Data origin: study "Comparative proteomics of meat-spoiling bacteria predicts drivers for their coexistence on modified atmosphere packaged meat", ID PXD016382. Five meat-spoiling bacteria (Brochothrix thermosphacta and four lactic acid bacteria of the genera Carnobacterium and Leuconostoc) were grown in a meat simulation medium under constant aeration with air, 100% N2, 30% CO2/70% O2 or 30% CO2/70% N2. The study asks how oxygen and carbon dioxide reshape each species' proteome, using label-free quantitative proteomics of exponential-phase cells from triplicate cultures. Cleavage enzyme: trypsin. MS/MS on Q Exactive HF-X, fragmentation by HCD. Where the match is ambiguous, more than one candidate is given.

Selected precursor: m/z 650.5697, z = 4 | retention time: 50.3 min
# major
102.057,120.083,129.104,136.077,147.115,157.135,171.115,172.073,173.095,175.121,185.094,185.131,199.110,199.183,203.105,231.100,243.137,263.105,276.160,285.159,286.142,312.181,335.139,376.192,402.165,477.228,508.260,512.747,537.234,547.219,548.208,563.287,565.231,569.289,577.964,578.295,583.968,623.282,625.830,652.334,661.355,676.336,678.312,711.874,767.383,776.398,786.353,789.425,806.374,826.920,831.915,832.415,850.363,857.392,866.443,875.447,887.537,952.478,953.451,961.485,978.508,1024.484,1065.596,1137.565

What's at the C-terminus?
It is arginine (R).

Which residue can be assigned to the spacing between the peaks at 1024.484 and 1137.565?
A difference of 113.081 is observed; it matches leucine or isoleucine (L/I), residue mass 113.084.

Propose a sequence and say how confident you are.
TENGYIGDPTETALIAFNENHHR
How sure: 0.99
Also possible: none in contention

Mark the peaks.
102.057  imm E
120.083  imm F
136.077  imm Y
157.135  int. AL-28
171.115  int. IG
172.073  int. NG
173.095  int. TA
175.121  y1
185.131  int. AL
199.110  int. PT
203.105  a2
231.100  b2
286.142  int. IGD
312.181  y2
335.139  int. NGY
402.165  b4
477.228  y7(2+)
512.747  y8(2+)
537.234  a5
547.219  b5-18
548.208  b5-17
563.287  y4
565.231  b5
569.289  y9(2+)
583.968  y15(3+)
625.830  y10(2+)
661.355  y11(2+)
678.312  b6
711.874  y12(2+)
767.383  y13-18(2+)
776.398  y13(2+)
806.374  y6
826.920  y14(2+)
850.363  b8
866.443  y15-18(2+)
875.447  y15(2+)
952.478  y17-18(2+)
953.451  y7
1024.484  y8
1137.565  y9
Apparently also in the isolation window: LENGHLAGSVLAYDDAFR, 3+, precursor 650.00. Ions: b2 243.137, y4 508.260, y5 623.282, y6 786.353, y7 857.392, b10 978.508